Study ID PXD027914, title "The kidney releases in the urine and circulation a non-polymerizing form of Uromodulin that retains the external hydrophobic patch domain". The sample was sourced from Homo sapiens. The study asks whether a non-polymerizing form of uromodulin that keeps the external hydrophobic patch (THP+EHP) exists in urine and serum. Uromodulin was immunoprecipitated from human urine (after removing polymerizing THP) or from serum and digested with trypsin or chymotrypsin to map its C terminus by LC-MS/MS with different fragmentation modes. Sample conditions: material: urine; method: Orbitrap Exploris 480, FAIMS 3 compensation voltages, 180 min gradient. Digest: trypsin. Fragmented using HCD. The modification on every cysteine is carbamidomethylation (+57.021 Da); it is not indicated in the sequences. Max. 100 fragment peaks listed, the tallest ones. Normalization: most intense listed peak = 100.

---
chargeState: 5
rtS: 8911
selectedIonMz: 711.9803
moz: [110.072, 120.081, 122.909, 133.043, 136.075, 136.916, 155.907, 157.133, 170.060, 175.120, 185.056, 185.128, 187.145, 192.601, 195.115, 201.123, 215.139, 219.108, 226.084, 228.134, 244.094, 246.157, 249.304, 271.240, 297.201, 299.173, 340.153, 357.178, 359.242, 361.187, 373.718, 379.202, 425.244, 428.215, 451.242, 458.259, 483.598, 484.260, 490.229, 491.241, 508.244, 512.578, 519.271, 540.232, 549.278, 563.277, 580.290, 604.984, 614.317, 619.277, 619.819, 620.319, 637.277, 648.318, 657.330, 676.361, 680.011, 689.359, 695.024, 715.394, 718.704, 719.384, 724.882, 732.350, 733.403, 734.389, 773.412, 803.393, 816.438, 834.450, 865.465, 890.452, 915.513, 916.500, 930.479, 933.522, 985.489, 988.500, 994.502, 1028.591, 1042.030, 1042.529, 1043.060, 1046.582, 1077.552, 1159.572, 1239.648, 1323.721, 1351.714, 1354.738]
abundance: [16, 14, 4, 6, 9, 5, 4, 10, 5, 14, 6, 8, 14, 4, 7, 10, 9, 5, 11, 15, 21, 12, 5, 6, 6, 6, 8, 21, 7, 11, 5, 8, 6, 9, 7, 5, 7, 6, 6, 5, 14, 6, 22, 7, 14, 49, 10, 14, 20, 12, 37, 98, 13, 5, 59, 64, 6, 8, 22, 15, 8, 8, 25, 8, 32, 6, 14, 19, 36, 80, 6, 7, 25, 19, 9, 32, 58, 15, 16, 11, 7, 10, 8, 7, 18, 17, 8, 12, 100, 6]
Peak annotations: 110.07 is imm H, 120.08 is imm F, 133.04 is imm C(cam), 157.13 is int(LA-CO), 175.12 is y1, 185.13 is int(LA), 187.15 is int(TL-CO), 195.12 is int(PP), 201.12 is int(VT), 215.14 is int(TL), 226.08 is int(NE-H2O), 228.13 is int(LN), 244.09 is int(NE), 246.16 is y2, 299.17 is int(ALN), 357.18 is int(LNE), 359.24 is y3, 428.22 is int(ALNE), 451.24 is b12+++, 458.26 is y8-H2O++, 483.60 is b13+++, 490.23 is int(PPPSE(-h2o)), 519.27 is y4, 563.28 is b10++, 614.32 is b17+++, 619.28 is int(PPPSE(-h2o)E), 619.82 is b11++, 620.32 is y5, 657.33 is b18+++, 676.36 is b12++, 695.02 is b19+++, 715.39 is y6-H2O, 718.70 is b20+++, 724.88 is b13++, 733.40 is y6, 773.41 is b14++, 816.44 is y7-H2O, 834.45 is y7, 865.47 is b16++, 915.51 is y8-H2O, 916.50 is y8-NH3, 933.52 is y8, 985.49 is b18++, 1028.59 is y9-H2O, 1042.03 is b19++, 1042.53 is b19++ iso1, 1077.55 is b20++, 1323.72 is a12, 1351.71 is b12
ID: SGNTFRPEVHLLPPPSE(-h2o)ELALNELVTLTCLAR (prob. 0.35) or SGNTFRPEVHLLPPPSEE(-h2o)LALNELVTLTCLAR (prob. 0.35) or SGNTFRPEVHLLPPPS(-h2o)EELALNELVTLTCLAR (prob. 0.20) or anything else (prob. 0.10)
The site of the modification is ambiguous.
Observed mass: 3554.865 Da